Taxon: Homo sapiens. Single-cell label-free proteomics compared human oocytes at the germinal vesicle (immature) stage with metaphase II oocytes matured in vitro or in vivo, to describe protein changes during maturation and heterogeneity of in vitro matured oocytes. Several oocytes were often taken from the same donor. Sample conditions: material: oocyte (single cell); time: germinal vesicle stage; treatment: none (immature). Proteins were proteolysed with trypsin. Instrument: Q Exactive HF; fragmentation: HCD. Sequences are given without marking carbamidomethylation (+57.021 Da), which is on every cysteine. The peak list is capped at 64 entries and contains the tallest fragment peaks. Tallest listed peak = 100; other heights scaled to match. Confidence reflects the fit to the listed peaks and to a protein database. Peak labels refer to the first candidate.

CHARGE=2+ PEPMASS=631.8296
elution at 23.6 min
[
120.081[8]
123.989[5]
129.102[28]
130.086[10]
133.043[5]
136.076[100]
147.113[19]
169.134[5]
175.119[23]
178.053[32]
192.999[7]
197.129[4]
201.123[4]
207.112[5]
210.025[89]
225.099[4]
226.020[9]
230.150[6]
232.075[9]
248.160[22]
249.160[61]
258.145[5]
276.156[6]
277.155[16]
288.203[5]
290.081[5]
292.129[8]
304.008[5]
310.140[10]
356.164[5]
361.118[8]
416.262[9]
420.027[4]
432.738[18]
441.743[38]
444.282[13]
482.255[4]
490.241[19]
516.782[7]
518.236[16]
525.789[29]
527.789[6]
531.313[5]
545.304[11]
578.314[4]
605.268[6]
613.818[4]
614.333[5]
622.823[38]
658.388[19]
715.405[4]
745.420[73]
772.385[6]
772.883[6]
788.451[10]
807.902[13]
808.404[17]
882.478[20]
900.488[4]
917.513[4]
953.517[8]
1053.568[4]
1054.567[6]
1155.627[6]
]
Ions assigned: 175.119 is y1 +R | 288.203 is y2 +L | 416.262 is y3 +Q | 545.304 is y4 +E | 658.388 is y5 +L | 745.420 is y6 +S | 882.478 is y7 +H | 441.743 is y7²⁺ | 953.517 is y8 +A | 525.789 is y9²⁺ +P | 310.140 is b3 +(pyro)-QTP | 518.236 is b5 +AH | 605.268 is b6 +S | 432.738 is y7-H2O²⁺ | 516.782 is y9-H2O²⁺ | 292.129 is b3-H2O | 490.241 is a5 | 622.823 is parent-H2O²⁺
Hits:
- (pyro)-QTPAHSLEQLR - 99%
Modified residues: cyclisation to pyroglutamate on the N-terminus
Elemental formula: C54H87N17O18
Monoisotopic mass: 1261.6415 Da
Species: Homo sapiens
Neutral mass: 1261.645 Da
Order not fixed by the main ion series: Q1-T2